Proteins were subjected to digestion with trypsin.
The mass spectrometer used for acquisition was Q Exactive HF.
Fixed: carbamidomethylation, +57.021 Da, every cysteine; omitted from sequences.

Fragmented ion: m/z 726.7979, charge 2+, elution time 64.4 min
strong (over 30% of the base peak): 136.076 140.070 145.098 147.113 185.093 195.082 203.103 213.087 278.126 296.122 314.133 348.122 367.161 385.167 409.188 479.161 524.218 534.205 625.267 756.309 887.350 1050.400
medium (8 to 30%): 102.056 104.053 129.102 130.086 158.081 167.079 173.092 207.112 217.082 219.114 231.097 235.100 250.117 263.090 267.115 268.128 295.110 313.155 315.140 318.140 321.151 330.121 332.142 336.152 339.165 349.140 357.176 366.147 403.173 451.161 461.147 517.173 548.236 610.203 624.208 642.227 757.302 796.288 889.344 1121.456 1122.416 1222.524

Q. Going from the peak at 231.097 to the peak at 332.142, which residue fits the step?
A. The observed gap, 101.045, agrees with the residue mass of threonine (T), 101.048.

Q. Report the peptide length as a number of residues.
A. It contains 12 residues.

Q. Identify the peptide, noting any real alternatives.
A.
- ETTAYMMTDMMK	0.99

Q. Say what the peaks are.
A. 147.11 y1 +K | 409.19 y3 +MM | 524.22 y4 +D | 625.27 y5 +T | 756.31 y6 +M | 887.35 y7 +M | 1050.40 y8 +Y | 1121.46 y9 +A | 231.10 b2 +ET | 332.14 b3 +T | 129.10 y1-H2O | 130.09 y1-NH3 | 213.09 b2-H2O | 314.13 b3-H2O | 385.17 b4-H2O | 548.24 b5-H2O | 102.06 a1 | 203.10 a2 | 145.10 int. TA-CO | 173.09 int. TA | 217.08 int. TD | 263.09 int. MM | 267.12 int. YM-CO | 295.11 int. YM | 336.15 int. TAY | 348.12 int. MTD | 366.15 int. AYM | 479.16 int. MMTD | 104.05 immonium M | 136.08 immonium Y

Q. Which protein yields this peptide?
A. Penicillin-binding protein 1A (ponA, Q04707), residues 525 to 536.

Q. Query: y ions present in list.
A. y1, y3, y4, y5, y6, y7, y8 and y9.

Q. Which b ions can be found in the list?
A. b2 and b3.